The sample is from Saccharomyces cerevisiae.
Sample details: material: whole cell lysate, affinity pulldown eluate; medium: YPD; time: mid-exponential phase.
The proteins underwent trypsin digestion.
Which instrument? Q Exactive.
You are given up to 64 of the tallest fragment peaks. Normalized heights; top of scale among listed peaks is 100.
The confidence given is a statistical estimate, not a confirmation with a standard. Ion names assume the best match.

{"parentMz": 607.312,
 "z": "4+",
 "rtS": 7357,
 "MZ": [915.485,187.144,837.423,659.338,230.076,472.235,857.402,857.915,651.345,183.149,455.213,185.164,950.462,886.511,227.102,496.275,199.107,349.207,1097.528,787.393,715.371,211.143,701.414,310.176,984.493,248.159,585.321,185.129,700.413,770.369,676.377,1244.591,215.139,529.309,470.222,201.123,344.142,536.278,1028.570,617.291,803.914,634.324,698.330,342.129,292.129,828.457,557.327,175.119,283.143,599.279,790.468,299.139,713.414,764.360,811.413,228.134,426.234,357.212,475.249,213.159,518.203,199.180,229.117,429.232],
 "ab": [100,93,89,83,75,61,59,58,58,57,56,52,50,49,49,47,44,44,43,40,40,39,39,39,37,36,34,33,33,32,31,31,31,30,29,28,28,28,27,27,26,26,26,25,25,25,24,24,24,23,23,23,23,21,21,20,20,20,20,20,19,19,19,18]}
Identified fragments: 211.143 (b2-NH3), 248.159 (y2), 342.129 (int(PED)), 344.142 (int(VED)), 349.207 (y3), 357.212 (b3), 455.213 (b4-NH3), 470.222 (int(KPED)), 472.235 (b4), 496.275 (y4), 557.327 (a5), 585.321 (b5), 617.291 (int(PEDKF)), 659.338 (y5), 713.414 (b6), 764.360 (int(PEDKFF)), 770.369 (y6-NH3), 787.393 (y6), 811.413 (b13-H2O++), 857.402 (y13++), 950.462 (y7), 1097.528 (y8), 1244.591 (y9)
Interpretation: KVEDIKPEDKFFYQYFTTK
Confidence: 99%
Modified residues: none
Elemental formula: C116H168N24O33
Intensity explained: 36%
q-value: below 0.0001
Protein: Ribosome biogenesis protein MAK21 (MAK21, Q12176)
Protein's organism: Saccharomyces cerevisiae
Measured neutral mass: 2425.219 Da
Residues whose order the peaks leave open: K1-E3, P7-K10, T18-K19